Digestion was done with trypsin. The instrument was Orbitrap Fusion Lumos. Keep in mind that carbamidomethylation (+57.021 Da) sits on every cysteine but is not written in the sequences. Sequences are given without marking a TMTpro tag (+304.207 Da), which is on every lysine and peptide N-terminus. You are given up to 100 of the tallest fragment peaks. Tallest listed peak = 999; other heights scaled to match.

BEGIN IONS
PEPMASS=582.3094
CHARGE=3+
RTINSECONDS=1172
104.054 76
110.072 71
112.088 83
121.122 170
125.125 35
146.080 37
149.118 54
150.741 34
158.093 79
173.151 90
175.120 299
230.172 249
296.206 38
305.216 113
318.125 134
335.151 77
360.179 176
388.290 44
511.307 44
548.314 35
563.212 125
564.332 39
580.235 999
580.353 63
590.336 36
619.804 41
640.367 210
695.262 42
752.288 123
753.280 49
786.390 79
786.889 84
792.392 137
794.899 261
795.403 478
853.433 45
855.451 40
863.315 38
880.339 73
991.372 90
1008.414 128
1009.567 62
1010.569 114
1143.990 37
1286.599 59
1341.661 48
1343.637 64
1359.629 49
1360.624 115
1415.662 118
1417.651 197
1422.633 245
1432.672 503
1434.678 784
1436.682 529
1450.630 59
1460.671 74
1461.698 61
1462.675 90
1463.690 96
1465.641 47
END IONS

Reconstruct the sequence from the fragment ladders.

The neutral mass of the precursor (m/z 582.3094, 3+) is 1743.906 Da.

From a start of water plus a proton (19.018), the y ions read from the C-terminal end:
y1 175.120: +156.102 = R
y2 335.151: +160.031 = C(+57.02)
y4 580.235: +245.084 = a gap that could be M + N
y5 695.262: +115.027 = D
y6 752.288: +57.026 = G
y7 880.339: +128.051 = Q
y8 1008.414: +128.075 = Q
Last y -> MH+ (whole peptide): 736.50 = K(+304.21) with the terminal +304.21

Combined: KQQGD[245.084 Da]CR. These steps give only the mass of each gap.

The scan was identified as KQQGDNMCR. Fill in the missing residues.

- NM: calculated 245.083, observed 245.084
Peptide mass: 1743.901 Da (calculated).

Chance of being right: 99%
Labelled peaks:
Imm-M 104.054
Imm-R-NH3 112.088
y1-NH3 158.093
y1 175.120
tag ion 305.216
y2-NH3 318.125
y2 335.151
y4-NH3 563.212
y4 580.235
b6(2+) 640.367
y5 695.262
y6 752.288
y7-NH3 863.315
y7 880.339
y8-NH3 991.372
y8 1008.414